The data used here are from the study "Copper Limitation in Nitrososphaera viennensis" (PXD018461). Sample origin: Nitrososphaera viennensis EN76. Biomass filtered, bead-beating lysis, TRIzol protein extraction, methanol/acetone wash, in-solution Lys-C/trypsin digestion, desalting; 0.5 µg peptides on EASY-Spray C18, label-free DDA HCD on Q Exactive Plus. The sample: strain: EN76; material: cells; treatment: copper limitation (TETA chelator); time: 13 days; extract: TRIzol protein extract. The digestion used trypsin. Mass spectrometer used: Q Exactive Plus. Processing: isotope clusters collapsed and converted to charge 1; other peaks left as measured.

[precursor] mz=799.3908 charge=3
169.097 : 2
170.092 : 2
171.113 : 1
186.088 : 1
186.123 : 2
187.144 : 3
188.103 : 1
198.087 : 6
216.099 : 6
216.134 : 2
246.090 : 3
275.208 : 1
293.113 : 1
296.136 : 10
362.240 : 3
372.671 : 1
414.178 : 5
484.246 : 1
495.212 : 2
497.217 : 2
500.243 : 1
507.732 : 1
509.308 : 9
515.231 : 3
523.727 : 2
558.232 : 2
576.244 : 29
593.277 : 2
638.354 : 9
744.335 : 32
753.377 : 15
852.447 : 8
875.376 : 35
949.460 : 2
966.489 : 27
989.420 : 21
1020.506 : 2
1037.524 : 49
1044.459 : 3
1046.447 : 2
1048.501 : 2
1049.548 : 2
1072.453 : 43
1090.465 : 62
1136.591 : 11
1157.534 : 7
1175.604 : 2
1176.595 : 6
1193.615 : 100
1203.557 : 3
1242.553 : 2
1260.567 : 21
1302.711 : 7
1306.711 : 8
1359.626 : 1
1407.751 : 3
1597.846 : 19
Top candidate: KGDSGMPAMNTIGVANVDEFSKK, probability 0.99
Elemental formula: C101H166N28O35S2 | Intensity explained: 90% | Bonds covered: 17 of 22 | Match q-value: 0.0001 | Taxon: Nitrososphaera viennensis | Precursor neutral mass: 2395.151 Da | Residues whose order the peaks leave open: K1-G2, S4-M6, P7-A8
Assigned peaks: y11 (1193.62); b11 (1090.47); y9 (1037.52); b11-H2O (1072.45); b9 (875.38); b8 (744.34); b6 (576.24); y8 (966.49); b13 (1260.57); b10 (989.42); y6 (753.38); y10 (1136.59); y5 (638.35); y4 (509.31); y12 (1306.71); y7 (852.45); y11-NH3 (1176.60); internal NT (216.10); internal NT-H2O (198.09); internal PAMN (414.18); b12 (1203.56); internal MN (246.09); y3 (362.24); internal PAMNT (515.23); y13 (1407.75); b6-H2O (558.23); y11-H2O (1175.60); b2 (186.12); b12-H2O²⁺ (593.28); y9-NH3 (1020.51); b13-H2O (1242.55); internal SK (216.13); b10²⁺ (495.21); y20²⁺ (1048.50); y8-NH3 (949.46); b2-NH3 (169.10); internal AN (186.09); y2 (275.21); internal NT-CO (188.10); b14 (1359.63); internal IG (171.11); b8²⁺ (372.67)